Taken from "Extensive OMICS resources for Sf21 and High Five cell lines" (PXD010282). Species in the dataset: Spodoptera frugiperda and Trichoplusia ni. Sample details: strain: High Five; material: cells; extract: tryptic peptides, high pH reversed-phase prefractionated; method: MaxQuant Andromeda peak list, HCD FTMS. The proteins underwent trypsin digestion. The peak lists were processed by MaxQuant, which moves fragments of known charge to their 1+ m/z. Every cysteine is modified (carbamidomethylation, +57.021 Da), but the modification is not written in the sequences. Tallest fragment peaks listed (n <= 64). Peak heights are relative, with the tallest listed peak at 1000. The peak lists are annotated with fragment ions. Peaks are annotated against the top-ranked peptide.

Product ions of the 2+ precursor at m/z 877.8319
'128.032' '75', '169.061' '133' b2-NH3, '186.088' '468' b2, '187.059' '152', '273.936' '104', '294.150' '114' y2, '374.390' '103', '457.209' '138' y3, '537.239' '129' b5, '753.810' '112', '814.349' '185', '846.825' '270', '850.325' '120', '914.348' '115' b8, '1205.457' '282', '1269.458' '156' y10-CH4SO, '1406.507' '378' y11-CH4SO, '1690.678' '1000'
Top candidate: GQVHDDM[+15.9949]DCSHYM[+15.9949]K
Confidence in the match: highly likely
Mods: oxidation on M7 and oxidation on M13
Calculated monoisotopic mass: 1753.6494 Da
Mass error: -0.1 ppm
Bonds covered: 5 of 13
Precursor neutral mass: 1753.649 Da